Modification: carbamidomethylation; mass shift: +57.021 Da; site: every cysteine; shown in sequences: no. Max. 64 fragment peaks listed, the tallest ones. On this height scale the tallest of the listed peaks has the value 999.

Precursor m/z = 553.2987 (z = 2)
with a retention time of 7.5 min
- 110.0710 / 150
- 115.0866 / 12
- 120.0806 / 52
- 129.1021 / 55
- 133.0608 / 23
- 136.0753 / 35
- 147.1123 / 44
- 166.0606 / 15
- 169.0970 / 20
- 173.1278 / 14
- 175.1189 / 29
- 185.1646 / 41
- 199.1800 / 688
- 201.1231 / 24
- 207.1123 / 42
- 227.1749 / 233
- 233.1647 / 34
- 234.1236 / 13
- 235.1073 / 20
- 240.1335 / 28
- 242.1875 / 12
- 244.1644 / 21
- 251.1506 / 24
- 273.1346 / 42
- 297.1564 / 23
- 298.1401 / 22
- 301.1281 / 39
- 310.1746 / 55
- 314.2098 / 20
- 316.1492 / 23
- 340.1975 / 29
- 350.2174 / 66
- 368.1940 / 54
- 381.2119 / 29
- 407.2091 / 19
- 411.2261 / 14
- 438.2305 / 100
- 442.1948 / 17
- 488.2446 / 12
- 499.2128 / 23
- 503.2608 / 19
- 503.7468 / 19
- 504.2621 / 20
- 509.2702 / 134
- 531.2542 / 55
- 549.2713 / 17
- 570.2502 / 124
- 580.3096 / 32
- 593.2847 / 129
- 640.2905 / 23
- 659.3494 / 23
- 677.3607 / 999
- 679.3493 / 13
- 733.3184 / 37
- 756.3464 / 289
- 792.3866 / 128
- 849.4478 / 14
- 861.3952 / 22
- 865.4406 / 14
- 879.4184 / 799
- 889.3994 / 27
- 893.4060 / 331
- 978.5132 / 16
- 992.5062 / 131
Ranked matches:
* LLSDPAAGAYK (0.99)
Modifications: none
Elemental formula: C50H80N12O16
Precursor error: +1.2 ppm
Precursor neutral mass: 1104.583 Da
Order not fixed by the main ion series: none
Marked peaks:
ion	m/z
y7	677.36
y9	879.42
a2	199.18
b2	227.17
y5	509.27
y10	992.51
y8	792.39
y4	438.23
y1-H2O	129.10
int. PAAGAY	531.25
y2	310.17
int. PAAGA	368.19
y1	147.11
int. AY-CO	207.11
imm Y	136.08
y6	580.31
y3	381.21
int. PAA	240.13
int. LS	201.12
int. LSD	316.15
int. PAAG	297.16
int. LSD-H2O	298.14
int. AY	235.11
int. PA	169.10
b3	314.21
b4-H2O	411.23
int. LS-CO	173.13
y10-NH3 2+	488.24

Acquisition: Peptides were produced with trypsin as the protease. Acquisition instrument: Orbitrap Fusion Lumos.